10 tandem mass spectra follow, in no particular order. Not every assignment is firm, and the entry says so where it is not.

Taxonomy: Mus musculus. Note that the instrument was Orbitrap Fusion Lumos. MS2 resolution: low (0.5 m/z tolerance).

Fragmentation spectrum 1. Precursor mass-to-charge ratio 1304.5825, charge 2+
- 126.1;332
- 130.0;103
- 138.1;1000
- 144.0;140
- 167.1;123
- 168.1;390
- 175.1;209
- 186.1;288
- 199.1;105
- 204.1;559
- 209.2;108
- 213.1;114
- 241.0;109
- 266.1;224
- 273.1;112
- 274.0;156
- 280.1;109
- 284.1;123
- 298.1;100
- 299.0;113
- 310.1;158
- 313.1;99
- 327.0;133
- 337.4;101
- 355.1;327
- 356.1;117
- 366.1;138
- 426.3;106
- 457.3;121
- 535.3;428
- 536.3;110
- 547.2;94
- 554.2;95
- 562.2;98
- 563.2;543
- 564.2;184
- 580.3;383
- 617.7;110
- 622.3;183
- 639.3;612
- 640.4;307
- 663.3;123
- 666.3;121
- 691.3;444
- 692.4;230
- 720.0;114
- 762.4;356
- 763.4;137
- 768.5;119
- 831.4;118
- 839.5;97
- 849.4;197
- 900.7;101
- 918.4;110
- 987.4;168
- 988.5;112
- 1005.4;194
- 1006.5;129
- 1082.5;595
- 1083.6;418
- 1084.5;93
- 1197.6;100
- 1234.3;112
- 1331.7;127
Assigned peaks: none
First choice: no confident match

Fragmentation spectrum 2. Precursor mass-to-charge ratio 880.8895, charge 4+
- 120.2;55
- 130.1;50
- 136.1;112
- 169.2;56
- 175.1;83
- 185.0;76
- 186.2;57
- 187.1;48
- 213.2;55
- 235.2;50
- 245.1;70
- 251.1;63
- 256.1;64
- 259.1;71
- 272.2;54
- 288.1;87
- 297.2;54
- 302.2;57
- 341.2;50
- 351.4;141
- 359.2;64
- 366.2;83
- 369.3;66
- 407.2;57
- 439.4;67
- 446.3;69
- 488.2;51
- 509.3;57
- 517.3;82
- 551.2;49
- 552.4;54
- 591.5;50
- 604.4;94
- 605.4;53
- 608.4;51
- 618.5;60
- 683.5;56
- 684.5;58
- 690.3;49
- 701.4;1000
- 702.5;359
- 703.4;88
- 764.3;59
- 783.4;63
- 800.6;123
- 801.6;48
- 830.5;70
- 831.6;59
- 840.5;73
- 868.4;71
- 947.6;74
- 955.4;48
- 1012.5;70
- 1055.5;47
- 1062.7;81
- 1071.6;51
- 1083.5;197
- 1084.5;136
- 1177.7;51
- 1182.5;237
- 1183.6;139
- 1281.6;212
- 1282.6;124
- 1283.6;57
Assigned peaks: 175.1 (y1 +R), 446.3 (y4 +LGT), 604.4 (y6 +SA), 701.4 (y7 +P), 351.4 (y7++), 800.6 (y8 +V), 947.6 (y9 +F), 1062.7 (y10 +D), 1177.7 (y11 +D), 288.1 (b2 +(ac)-MN), 359.2 (b3 +A), 366.2 (b7++), 868.4 (b8 +H), 955.4 (b9 +S), 1012.5 (b10 +G), 1083.5 (b11 +A), 1182.5 (b12 +V), 1281.6 (b13 +V), 683.5 (y7-H2O), 684.5 (y7-NH3), 1071.6 (y22-H3PO4++), 341.2 (b3-H2O), 517.3 (y5 or a5), 120.2 (imm F), 702.5 (y7 M+1), 801.6 (y8 M+1), 1084.5 (b11 M+1), 1183.6 (b12 M+1), 1282.6 (b13 M+1)
First choice: (ac)-MNADAEGHSGAVVPAQS(ph)PEGSSAADDFVPSALGTR
Assignment confidence: 0.80
Could also be: (ac)-MNADAEGHSGAVVPAQSPEGS(ph)SAADDFVPSALGTR 0.10; (ac)-MNADAEGHSGAVVPAQSPEGSS(ph)AADDFVPSALGTR 0.10
Same sequence; the site is what is uncertain.
Protein's organism: Mus musculus

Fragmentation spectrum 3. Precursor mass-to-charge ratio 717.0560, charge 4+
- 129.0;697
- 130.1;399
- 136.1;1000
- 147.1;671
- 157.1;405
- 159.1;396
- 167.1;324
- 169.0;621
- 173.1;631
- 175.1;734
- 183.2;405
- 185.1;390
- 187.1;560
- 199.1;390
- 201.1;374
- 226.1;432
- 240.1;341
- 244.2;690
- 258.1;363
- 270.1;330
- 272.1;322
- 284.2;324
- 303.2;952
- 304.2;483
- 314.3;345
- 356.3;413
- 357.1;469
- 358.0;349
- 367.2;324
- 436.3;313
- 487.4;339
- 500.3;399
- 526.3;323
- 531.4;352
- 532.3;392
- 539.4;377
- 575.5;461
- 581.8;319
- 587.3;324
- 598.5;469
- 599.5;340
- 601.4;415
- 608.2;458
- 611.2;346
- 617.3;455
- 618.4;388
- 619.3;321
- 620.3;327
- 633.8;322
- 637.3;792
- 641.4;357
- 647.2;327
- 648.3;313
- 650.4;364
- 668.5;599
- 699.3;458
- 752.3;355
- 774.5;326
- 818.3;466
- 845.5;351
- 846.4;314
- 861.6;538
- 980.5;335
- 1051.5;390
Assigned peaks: none
First choice: no reliable match

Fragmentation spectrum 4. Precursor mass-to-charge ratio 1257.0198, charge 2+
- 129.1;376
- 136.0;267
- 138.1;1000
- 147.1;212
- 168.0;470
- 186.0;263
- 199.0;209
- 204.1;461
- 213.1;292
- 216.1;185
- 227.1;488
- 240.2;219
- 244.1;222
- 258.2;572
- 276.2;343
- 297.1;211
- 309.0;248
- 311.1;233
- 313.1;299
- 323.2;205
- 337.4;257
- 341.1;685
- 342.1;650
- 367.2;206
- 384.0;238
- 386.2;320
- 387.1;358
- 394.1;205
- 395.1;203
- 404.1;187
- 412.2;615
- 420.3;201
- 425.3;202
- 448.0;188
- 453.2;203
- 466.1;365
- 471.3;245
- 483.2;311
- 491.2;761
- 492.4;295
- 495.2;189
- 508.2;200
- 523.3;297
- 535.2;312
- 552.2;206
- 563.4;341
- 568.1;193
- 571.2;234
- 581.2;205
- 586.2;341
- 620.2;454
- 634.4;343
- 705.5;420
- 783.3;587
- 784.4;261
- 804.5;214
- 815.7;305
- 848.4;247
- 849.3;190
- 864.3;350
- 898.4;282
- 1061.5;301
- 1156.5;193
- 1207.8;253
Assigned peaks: 147.1 (y1 +K), 276.2 (y2 +E), 404.1 (y3 +Q), 491.2 (y4 +S), 620.2 (y5 +E), 783.3 (y6 +Y), 898.4 (y7 +D), 1061.5 (y8 +Y), 240.2 (b2 +(pyro)-QK), 466.1 (b4 +PE), 129.1 (y1-H2O), 848.4 (b9-H2O), 309.0 (a3), 552.2 (a5), 136.0 (imm Y), 492.4 (y4 M+1), 784.4 (y6 M+1)
First choice: (pyro)-QKPENAAGSPDEEDYDYESQEK as its M+1 isotope
Assignment confidence: 0.98
Could also be: none found
Monoisotopic mass: 2511.0198 Da
Share of listed intensity explained: 28%
Protein's organism: Mus musculus

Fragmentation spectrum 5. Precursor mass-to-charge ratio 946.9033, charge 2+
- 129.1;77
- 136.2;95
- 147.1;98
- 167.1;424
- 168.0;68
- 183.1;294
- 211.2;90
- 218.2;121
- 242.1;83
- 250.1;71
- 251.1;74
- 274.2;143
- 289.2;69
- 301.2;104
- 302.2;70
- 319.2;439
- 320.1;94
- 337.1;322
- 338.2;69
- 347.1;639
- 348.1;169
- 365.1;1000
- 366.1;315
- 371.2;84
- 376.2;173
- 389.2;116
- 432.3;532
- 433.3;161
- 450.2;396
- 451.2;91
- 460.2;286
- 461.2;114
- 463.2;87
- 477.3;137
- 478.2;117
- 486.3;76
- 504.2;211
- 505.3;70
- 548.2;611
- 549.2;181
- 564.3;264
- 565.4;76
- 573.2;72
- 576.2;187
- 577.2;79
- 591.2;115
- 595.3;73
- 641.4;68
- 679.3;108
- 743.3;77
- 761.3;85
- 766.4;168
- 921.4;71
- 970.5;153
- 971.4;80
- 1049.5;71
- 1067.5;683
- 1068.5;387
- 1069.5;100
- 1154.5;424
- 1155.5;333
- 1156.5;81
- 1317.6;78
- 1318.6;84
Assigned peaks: 147.1 (y1 +K), 218.2 (y2 +A), 289.2 (y3 +A), 376.2 (y4 +S), 477.3 (y5 +T), 564.3 (y6 +S), 679.3 (y7 +D), 766.4 (y8 +S), 970.5 (y10 +GF), 1067.5 (y11 +P), 1154.5 (y12 +S), 1317.6 (y13 +Y), 463.2 (b4), 576.2 (b5 +L), 129.1 (y1-H2O), 460.2 (y5-NH3), 1049.5 (y11-H2O), 365.1 (b4-H3PO4), 641.4 (b6-H3PO4), 1318.6 (b13-H3PO4), 548.2 (a5), 136.2 (imm Y), 461.2 (y5-NH3 M+1), 565.4 (y6 M+1), 577.2 (b5 M+1), 971.4 (y10 M+1), 1068.5 (y11 M+1), 1155.5 (y12 M+1)
First choice: (-h2o)-ESS(ph)PLYSPGFSDSTSAAK
Assignment confidence: 0.80
Could also be: (-h2o)-ES(ph)SPLYSPGFSDSTSAAK 0.15
Same sequence; the site is what is uncertain.
Protein's organism: Mus musculus

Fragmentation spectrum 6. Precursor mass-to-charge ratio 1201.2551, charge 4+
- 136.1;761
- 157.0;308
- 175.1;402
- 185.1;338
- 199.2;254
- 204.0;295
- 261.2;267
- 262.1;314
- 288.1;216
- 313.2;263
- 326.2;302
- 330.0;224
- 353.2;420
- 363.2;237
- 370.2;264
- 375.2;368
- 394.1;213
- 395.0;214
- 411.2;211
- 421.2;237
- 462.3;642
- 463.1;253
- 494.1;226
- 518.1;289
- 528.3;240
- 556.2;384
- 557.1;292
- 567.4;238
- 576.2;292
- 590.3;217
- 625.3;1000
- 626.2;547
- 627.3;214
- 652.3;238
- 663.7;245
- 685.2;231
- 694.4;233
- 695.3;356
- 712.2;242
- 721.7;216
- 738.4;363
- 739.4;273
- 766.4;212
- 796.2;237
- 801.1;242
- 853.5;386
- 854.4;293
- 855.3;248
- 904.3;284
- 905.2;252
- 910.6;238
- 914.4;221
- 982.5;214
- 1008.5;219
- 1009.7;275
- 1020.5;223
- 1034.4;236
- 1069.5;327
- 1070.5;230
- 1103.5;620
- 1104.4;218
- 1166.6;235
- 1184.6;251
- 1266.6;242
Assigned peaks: none
First choice: no reliable match

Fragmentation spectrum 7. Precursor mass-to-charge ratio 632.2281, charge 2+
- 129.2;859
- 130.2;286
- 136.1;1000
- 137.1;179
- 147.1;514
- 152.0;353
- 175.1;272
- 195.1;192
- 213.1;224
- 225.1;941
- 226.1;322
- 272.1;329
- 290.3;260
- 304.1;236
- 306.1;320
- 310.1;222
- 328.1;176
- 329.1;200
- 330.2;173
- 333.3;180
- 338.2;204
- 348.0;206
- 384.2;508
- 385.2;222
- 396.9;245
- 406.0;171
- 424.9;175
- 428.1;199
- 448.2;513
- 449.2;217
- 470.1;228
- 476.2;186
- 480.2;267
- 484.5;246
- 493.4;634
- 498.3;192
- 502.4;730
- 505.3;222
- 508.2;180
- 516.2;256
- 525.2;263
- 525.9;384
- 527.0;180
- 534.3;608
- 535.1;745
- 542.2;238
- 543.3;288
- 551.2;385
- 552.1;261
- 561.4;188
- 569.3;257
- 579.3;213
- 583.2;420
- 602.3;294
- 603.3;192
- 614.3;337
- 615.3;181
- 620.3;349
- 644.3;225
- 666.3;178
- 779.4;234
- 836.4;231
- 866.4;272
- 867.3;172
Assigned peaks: none
First choice: no peptide assigned

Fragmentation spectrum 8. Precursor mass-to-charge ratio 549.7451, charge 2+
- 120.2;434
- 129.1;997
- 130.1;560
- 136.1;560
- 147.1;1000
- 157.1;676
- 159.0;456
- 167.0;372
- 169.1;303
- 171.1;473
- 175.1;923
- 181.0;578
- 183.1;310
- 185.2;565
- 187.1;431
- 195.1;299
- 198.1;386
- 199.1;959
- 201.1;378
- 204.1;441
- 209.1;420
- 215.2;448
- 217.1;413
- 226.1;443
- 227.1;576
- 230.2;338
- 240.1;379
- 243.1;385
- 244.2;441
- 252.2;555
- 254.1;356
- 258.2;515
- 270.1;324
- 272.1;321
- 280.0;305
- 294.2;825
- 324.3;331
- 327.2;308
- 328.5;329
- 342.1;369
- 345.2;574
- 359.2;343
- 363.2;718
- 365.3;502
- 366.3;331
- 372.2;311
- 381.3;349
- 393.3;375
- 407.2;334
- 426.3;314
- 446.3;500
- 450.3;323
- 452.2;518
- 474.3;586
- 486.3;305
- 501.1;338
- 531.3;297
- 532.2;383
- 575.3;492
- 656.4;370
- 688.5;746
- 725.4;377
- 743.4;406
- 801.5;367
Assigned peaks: 129.1 (b2 +AG), 656.4 (b8), 743.4 (b9 +S), 258.2 (y2-H3PO4), 345.2 (y3-H3PO4), 474.3 (y4-H3PO4), 531.3 (y5-H3PO4), 801.5 (y8-H3PO4), 501.1 (parent-H3PO4++)
First choice: AGAKAAGESS(ph)K(ac)
Assignment confidence: 0.90
Could also be: AGAKAAGES(ph)SK(ac) 0.10
Same sequence; the site is what is uncertain.
Monoisotopic mass: 1097.4754 Da
Mass error: +0.2 ppm
Share of listed intensity explained: 15%
Protein's organism: Mus musculus

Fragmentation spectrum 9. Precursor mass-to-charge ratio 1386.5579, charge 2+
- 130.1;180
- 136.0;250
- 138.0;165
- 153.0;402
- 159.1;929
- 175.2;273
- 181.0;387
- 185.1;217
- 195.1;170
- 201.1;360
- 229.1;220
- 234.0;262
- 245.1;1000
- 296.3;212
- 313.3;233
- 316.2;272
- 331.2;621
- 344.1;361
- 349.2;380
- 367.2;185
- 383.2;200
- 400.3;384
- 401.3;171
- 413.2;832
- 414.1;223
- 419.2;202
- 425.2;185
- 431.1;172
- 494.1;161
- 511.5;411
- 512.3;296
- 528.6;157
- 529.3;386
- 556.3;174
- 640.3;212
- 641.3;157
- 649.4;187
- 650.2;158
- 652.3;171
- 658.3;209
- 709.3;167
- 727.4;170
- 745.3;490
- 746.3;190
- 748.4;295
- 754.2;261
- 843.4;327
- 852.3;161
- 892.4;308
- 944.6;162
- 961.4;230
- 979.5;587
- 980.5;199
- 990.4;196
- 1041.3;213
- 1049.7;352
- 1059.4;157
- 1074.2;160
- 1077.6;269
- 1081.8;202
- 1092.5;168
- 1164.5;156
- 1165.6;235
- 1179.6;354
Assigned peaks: 331.2 (y3 +PSK), 843.4 (y7), 990.4 (y8 +F), 1077.6 (y9 +S), 229.1 (b2 +DL), 512.3 (b4 +WP), 130.1 (y1-NH3), 400.3 (y4-H3PO4), 529.3 (y5-H3PO4), 658.3 (y6-H3PO4), 745.3 (y7-H3PO4), 892.4 (y8-H3PO4), 979.5 (y9-H3PO4), 1092.5 (y10-H3PO4), 201.1 (a2), 1179.6 (y11-H3PO4 or y20++), 159.1 (imm W), 746.3 (y7-H3PO4 M+1), 980.5 (y9-H3PO4 M+1)
First choice: DLWPM(ox)VS(ph)PEDTQSLSFSEES(ph)PSK
Assignment confidence: 0.75
Could also be: DLWPM(ox)VSPEDT(ph)QSLSFSEES(ph)PSK 0.10; DLWPM(ox)VSPEDTQS(ph)LSFSEES(ph)PSK 0.10
Same sequence; the site is what is uncertain.
Protein's organism: Mus musculus

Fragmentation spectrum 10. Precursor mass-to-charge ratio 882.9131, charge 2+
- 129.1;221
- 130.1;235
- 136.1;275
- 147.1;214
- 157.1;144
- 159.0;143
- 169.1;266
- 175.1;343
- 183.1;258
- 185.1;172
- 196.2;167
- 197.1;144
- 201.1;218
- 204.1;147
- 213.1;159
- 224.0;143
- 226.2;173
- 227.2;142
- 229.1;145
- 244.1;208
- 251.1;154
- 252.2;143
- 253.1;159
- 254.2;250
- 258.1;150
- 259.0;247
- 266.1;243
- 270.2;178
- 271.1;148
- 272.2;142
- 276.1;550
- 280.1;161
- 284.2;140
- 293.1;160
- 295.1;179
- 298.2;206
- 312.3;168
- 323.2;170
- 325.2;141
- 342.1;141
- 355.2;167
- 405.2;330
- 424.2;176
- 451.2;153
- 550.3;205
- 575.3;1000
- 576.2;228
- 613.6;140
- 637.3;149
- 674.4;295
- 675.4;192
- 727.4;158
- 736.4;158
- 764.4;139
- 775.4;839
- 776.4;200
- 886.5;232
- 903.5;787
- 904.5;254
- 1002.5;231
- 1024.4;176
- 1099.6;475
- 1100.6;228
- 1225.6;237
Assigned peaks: 175.1 (y1 +R), 276.1 (y2 +T), 405.2 (y3 +E), 575.3 (y5 +GL), 674.4 (y6 +V), 775.4 (y7 +T), 903.5 (y8 +Q), 1002.5 (y9 +V), 1099.6 (y10 +P), 550.3 (y10++), 298.2 (b3 +(-nh3)-QSV), 355.2 (b4 +G), 157.1 (y1-H2O), 886.5 (y8-NH3), 1225.6 (y12-H3PO4), 280.1 (b3-H2O), 424.2 (b5-H2O), 764.4 (b9-H3PO4), 270.2 (a3), 576.2 (y5 M+1), 776.4 (y7 M+1), 904.5 (y8 M+1), 1100.6 (y10 M+1)
First choice: (-nh3)-QSVGSGS(ph)PVQTVGLETR
Assignment confidence: 0.85
Could also be: (-nh3)-QSVGS(ph)GSPVQTVGLETR 0.10
Same sequence; the site is what is uncertain.
Monoisotopic mass: 1763.8091 Da
Mass error: +1.4 ppm
Share of listed intensity explained: 51%
Protein's organism: Mus musculus